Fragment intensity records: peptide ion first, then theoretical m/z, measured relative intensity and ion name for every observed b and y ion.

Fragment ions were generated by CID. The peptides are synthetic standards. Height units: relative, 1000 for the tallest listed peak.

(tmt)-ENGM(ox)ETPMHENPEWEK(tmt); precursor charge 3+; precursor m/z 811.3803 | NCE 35
m/z 359.213 intensidad 27 (b1), m/z 376.276 intensidad 189 (y1), m/z 459.250 intensidad 54 (y5++), m/z 473.256 intensidad 81 (b2),
m/z 505.318 intensidad 162 (y2), m/z 636.781 intensidad 270 (b9++), m/z 649.322 intensidad 378 (y8++), m/z 677.313 intensidad 54 (b4),
m/z 691.398 intensidad 324 (y3), m/z 701.302 intensidad 487 (b10++), m/z 714.843 intensidad 27 (y9++), m/z 758.324 intensidad 703 (b11++),
m/z 763.369 intensidad 270 (y10++), m/z 820.440 intensidad 81 (y4), m/z 871.372 intensidad 243 (b13++), m/z 907.403 intensidad 189 (b6),
m/z 917.493 intensidad 1000 (y5), m/z 964.411 intensidad 108 (b14++), m/z 1028.932 intensidad 81 (b15++), m/z 1031.536 intensidad 406 (y6),
m/z 1037.464 intensidad 54 (y15++), m/z 1135.496 intensidad 189 (b8), m/z 1160.578 intensidad 216 (y7), m/z 1297.637 intensidad 54 (y8)

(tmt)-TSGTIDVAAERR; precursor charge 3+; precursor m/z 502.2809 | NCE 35
m/z 166.114 intensidad 180 (y2++), m/z 175.119 intensidad 60 (y1), m/z 266.154 intensidad 20 (y4++), m/z 301.672 intensidad 40 (y5++),
m/z 331.220 intensidad 80 (y2), m/z 351.206 intensidad 1000 (y6++), m/z 408.720 intensidad 30 (y7++), m/z 418.250 intensidad 10 (b2),
m/z 460.263 intensidad 20 (y3), m/z 475.271 intensidad 20 (b3), m/z 531.300 intensidad 50 (y4), m/z 544.296 intensidad 10 (y10++),
m/z 576.319 intensidad 130 (b4), m/z 587.812 intensidad 30 (y11++), m/z 602.337 intensidad 60 (y5), m/z 665.862 intensidad 290 (b11++),
m/z 689.403 intensidad 40 (b5), m/z 701.405 intensidad 20 (y6), m/z 804.430 intensidad 520 (b6), m/z 903.498 intensidad 20 (b7),
m/z 974.536 intensidad 10 (b8), m/z 1174.615 intensidad 120 (y11)

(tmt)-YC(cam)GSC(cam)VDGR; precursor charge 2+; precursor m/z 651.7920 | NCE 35
m/z 232.140 intensidad 440 (y2), m/z 347.167 intensidad 20 (y3), m/z 393.234 intensidad 80 (b1), m/z 446.236 intensidad 20 (y4),
m/z 553.264 intensidad 50 (b2), m/z 606.266 intensidad 150 (y5), m/z 610.286 intensidad 30 (b3), m/z 693.298 intensidad 20 (y6),
m/z 697.318 intensidad 30 (b4), m/z 750.320 intensidad 50 (y7), m/z 857.348 intensidad 50 (b5), m/z 910.351 intensidad 100 (y8),
m/z 956.417 intensidad 110 (b6), m/z 1071.444 intensidad 1000 (b7), m/z 1128.465 intensidad 40 (b8)

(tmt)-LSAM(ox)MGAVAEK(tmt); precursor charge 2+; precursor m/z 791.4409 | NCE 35
m/z 343.254 intensidad 490 (b1), m/z 376.276 intensidad 830 (y1), m/z 402.245 intensidad 80 (y6++), m/z 430.286 intensidad 340 (b2),
m/z 501.323 intensidad 500 (b3), m/z 505.318 intensidad 450 (y2), m/z 541.283 intensidad 20 (y8++), m/z 576.355 intensidad 1000 (y3),
m/z 648.359 intensidad 270 (b4), m/z 675.424 intensidad 510 (y4), m/z 746.461 intensidad 290 (y5), m/z 779.399 intensidad 140 (b5),
m/z 803.482 intensidad 760 (y6), m/z 836.421 intensidad 130 (b6), m/z 907.458 intensidad 310 (b7), m/z 934.523 intensidad 590 (y7),
m/z 1006.526 intensidad 480 (b8), m/z 1077.563 intensidad 220 (b9), m/z 1081.558 intensidad 200 (y8), m/z 1152.595 intensidad 130 (y9),
m/z 1206.606 intensidad 330 (b10), m/z 1239.627 intensidad 360 (y10)

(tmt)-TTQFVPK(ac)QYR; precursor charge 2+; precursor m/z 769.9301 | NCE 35
m/z 331.218 intensidad 240 (b1), m/z 338.182 intensidad 30 (y2), m/z 367.203 intensidad 10 (y5++), m/z 432.266 intensidad 180 (b2),
m/z 466.241 intensidad 40 (y3), m/z 490.272 intensidad 20 (y7++), m/z 560.324 intensidad 450 (b3), m/z 636.346 intensidad 60 (y4),
m/z 707.393 intensidad 730 (b4), m/z 733.399 intensidad 970 (y5), m/z 806.461 intensidad 1000 (b5), m/z 832.468 intensidad 260 (y6),
m/z 903.514 intensidad 20 (b6), m/z 979.536 intensidad 230 (y7), m/z 1073.619 intensidad 50 (b7), m/z 1107.595 intensidad 100 (y8),
m/z 1201.678 intensidad 40 (b8), m/z 1208.642 intensidad 120 (y9), m/z 1364.741 intensidad 50 (b9)

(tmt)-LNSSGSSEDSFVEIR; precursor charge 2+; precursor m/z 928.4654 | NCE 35
m/z 288.203 intensidad 140 (y2), m/z 343.254 intensidad 90 (b1), m/z 417.246 intensidad 40 (y3), m/z 457.297 intensidad 90 (b2),
m/z 516.314 intensidad 70 (y4), m/z 541.262 intensidad 10 (y9++), m/z 544.329 intensidad 110 (b3), m/z 584.778 intensidad 20 (y10++),
m/z 613.288 intensidad 30 (y11++), m/z 631.361 intensidad 70 (b4), m/z 663.382 intensidad 30 (y5), m/z 688.383 intensidad 80 (b5),
m/z 700.320 intensidad 20 (y13++), m/z 750.414 intensidad 1000 (y6), m/z 757.342 intensidad 40 (y14++), m/z 775.415 intensidad 100 (b6),
m/z 862.447 intensidad 80 (b7), m/z 865.441 intensidad 220 (y7), m/z 991.489 intensidad 140 (b8), m/z 994.484 intensidad 50 (y8),
m/z 1081.516 intensidad 40 (y9), m/z 1106.516 intensidad 840 (b9), m/z 1168.548 intensidad 40 (y10), m/z 1193.548 intensidad 90 (b10),
m/z 1225.570 intensidad 120 (y11), m/z 1312.602 intensidad 130 (y12), m/z 1340.617 intensidad 90 (b11), m/z 1399.634 intensidad 100 (y13),
m/z 1439.685 intensidad 130 (b12), m/z 1513.677 intensidad 230 (y14), m/z 1568.728 intensidad 370 (b13), m/z 1681.812 intensidad 120 (b14)

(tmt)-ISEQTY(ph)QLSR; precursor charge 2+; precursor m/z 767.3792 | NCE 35
m/z 262.151 intensidad 80 (y2), m/z 343.254 intensidad 510 (b1), m/z 375.235 intensidad 90 (y3), m/z 430.286 intensidad 260 (b2),
m/z 488.218 intensidad 30 (y7++), m/z 503.294 intensidad 140 (y4), m/z 552.740 intensidad 10 (y8++), m/z 559.329 intensidad 530 (b3),
m/z 596.256 intensidad 30 (y9++), m/z 687.387 intensidad 630 (b4), m/z 746.323 intensidad 310 (y5), m/z 788.435 intensidad 240 (b5),
m/z 847.371 intensidad 240 (y6), m/z 975.430 intensidad 50 (y7), m/z 1031.465 intensidad 290 (b6), m/z 1104.472 intensidad 120 (y8),
m/z 1159.523 intensidad 280 (b7), m/z 1191.504 intensidad 1000 (y9), m/z 1272.607 intensidad 210 (b8), m/z 1359.640 intensidad 190 (b9)

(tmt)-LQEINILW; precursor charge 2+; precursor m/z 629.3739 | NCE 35
m/z 205.097 intensidad 167 (y1), m/z 318.181 intensidad 333 (y2), m/z 343.254 intensidad 24 (b1), m/z 431.265 intensidad 48 (y3),
m/z 471.313 intensidad 1000 (b2), m/z 545.308 intensidad 95 (y4), m/z 600.355 intensidad 48 (b3), m/z 713.440 intensidad 119 (b4),
m/z 827.482 intensidad 310 (b5), m/z 940.567 intensidad 834 (b6), m/z 1053.651 intensidad 452 (b7)

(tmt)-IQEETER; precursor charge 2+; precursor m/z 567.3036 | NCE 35
m/z 175.119 intensidad 320 (y1), m/z 304.162 intensidad 50 (y2), m/z 343.254 intensidad 370 (b1), m/z 396.180 intensidad 10 (y6++),
m/z 405.209 intensidad 650 (y3), m/z 471.313 intensidad 400 (b2), m/z 534.252 intensidad 790 (y4), m/z 600.355 intensidad 730 (b3),
m/z 663.294 intensidad 130 (y5), m/z 729.398 intensidad 1000 (b4), m/z 791.353 intensidad 440 (y6), m/z 830.446 intensidad 410 (b5),
m/z 959.488 intensidad 920 (b6)

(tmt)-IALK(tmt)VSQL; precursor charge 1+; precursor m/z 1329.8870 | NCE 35
m/z 414.291 intensidad 40 (b2), m/z 527.375 intensidad 70 (b3), m/z 803.519 intensidad 130 (y5), m/z 884.633 intensidad 1000 (b4),
m/z 916.603 intensidad 130 (y6), m/z 983.702 intensidad 810 (b5), m/z 987.640 intensidad 350 (y7), m/z 1070.734 intensidad 300 (b6),
m/z 1198.792 intensidad 680 (b7)

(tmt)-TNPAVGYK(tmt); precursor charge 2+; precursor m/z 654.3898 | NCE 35
m/z 331.218 intensidad 210 (b1), m/z 348.218 intensidad 10 (y4++), m/z 376.276 intensidad 310 (y1), m/z 383.737 intensidad 20 (y5++),
m/z 432.263 intensidad 20 (y6++), m/z 445.261 intensidad 570 (b2), m/z 489.285 intensidad 30 (y7++), m/z 539.339 intensidad 160 (y2),
m/z 542.314 intensidad 80 (b3), m/z 596.361 intensidad 910 (y3), m/z 613.351 intensidad 540 (b4), m/z 695.429 intensidad 300 (y4),
m/z 712.419 intensidad 370 (b5), m/z 766.466 intensidad 110 (y5), m/z 769.441 intensidad 130 (b6), m/z 863.519 intensidad 1000 (y6),
m/z 932.504 intensidad 180 (b7), m/z 977.562 intensidad 320 (y7)

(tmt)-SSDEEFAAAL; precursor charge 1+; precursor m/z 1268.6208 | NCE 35
m/z 519.261 intensidad 240 (b3), m/z 648.304 intensidad 120 (b4), m/z 777.346 intensidad 320 (b5), m/z 924.415 intensidad 450 (b6),
m/z 995.452 intensidad 740 (b7), m/z 1066.489 intensidad 1000 (b8), m/z 1137.526 intensidad 840 (b9)

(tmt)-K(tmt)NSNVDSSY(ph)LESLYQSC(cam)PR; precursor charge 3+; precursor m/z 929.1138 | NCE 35
m/z 272.172 intensidad 30 (y2), m/z 351.239 intensidad 30 (b2++), m/z 394.755 intensidad 30 (b3++), m/z 432.202 intensidad 60 (y3),
m/z 451.777 intensidad 150 (b4++), m/z 501.311 intensidad 150 (b5++), m/z 519.234 intensidad 120 (y4), m/z 558.824 intensidad 1000 (b6++),
m/z 570.261 intensidad 20 (y9++), m/z 587.428 intensidad 50 (b1), m/z 602.340 intensidad 130 (b7++), m/z 626.803 intensidad 20 (y10++),
m/z 645.856 intensidad 160 (b8++), m/z 647.293 intensidad 210 (y5), m/z 701.471 intensidad 50 (b2), m/z 748.318 intensidad 20 (y11++),
m/z 767.371 intensidad 190 (b9++), m/z 788.503 intensidad 20 (b3), m/z 791.834 intensidad 30 (y12++), m/z 810.356 intensidad 510 (y6),
m/z 823.913 intensidad 280 (b10++), m/z 835.350 intensidad 50 (y13++), m/z 888.435 intensidad 400 (b11++), m/z 902.546 intensidad 810 (b4),
m/z 923.440 intensidad 40 (y7), m/z 942.398 intensidad 30 (y15++), m/z 988.493 intensidad 110 (b13++), m/z 999.419 intensidad 10 (y16++),
m/z 1001.614 intensidad 50 (b5), m/z 1010.472 intensidad 420 (y8), m/z 1042.935 intensidad 20 (y17++), m/z 1070.024 intensidad 170 (b14++),
m/z 1099.957 intensidad 40 (y18++), m/z 1116.641 intensidad 150 (b6), m/z 1134.053 intensidad 140 (b15++), m/z 1139.515 intensidad 260 (y9),
m/z 1177.569 intensidad 50 (b16++), m/z 1203.673 intensidad 40 (b7), m/z 1252.599 intensidad 190 (y10), m/z 1257.585 intensidad 80 (b17++),
m/z 1290.705 intensidad 30 (b8), m/z 1306.111 intensidad 100 (b18++), m/z 1495.629 intensidad 50 (y11), m/z 1582.661 intensidad 40 (y12),
m/z 1646.819 intensidad 10 (b10), m/z 1669.693 intensidad 200 (y13), m/z 1784.720 intensidad 40 (y14), m/z 1883.788 intensidad 10 (y15)